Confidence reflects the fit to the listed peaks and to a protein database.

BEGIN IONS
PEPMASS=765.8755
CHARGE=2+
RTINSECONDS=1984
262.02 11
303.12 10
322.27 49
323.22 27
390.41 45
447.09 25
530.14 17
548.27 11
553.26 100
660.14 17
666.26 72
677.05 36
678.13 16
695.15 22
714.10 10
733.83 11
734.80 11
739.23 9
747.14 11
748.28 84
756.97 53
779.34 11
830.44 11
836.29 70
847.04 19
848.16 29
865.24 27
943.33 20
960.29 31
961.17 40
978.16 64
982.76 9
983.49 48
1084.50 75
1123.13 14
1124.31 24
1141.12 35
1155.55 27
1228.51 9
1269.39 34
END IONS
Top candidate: NM[+15.9949]NATFGLIYSQR (secure)
Modifications: oxidation on M2
Elemental formula: C66H103N19O21S
Theoretical neutral mass: 1529.7297 Da
Precursor error: +4.4 ppm
Share of listed intensity explained: 65%
Backbone bonds with an ion: 9 of 12
Taxon: Trichococcus patagoniensis
Residues whose order the peaks leave open: N1-M2, Y10-S11, Q12-R13
Explained peaks: 262.02 = b2, 303.12 = y2, 390.41 = y6++ or y3, 447.09 = b4, 530.14 = b5-H2O, 548.27 = b5, 553.26 = y4, 666.26 = y5, 695.15 = b6, 756.97 = precursor-H2O++, 779.34 = y6, 836.29 = y7, 848.16 = b8-NH3, 865.24 = b8, 960.29 = b9-H2O, 978.16 = b9, 983.49 = y8, 1084.50 = y9, 1124.31 = b10-NH3, 1155.55 = y10, 1228.51 = b11, 1269.39 = y11

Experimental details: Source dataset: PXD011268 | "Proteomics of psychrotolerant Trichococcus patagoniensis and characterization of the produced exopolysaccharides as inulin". The sample was sourced from Trichococcus patagoniensis. Sample conditions: strain: DSM 18806T; material: cells; treatment: growth at 30 °C; extract: French press lysate, in-gel tryptic digest; fraction: gel slice b. Digest: trypsin. Instrument: LTQ Orbitrap; fragmentation: CID. Fragment tolerance: 0.5 m/z.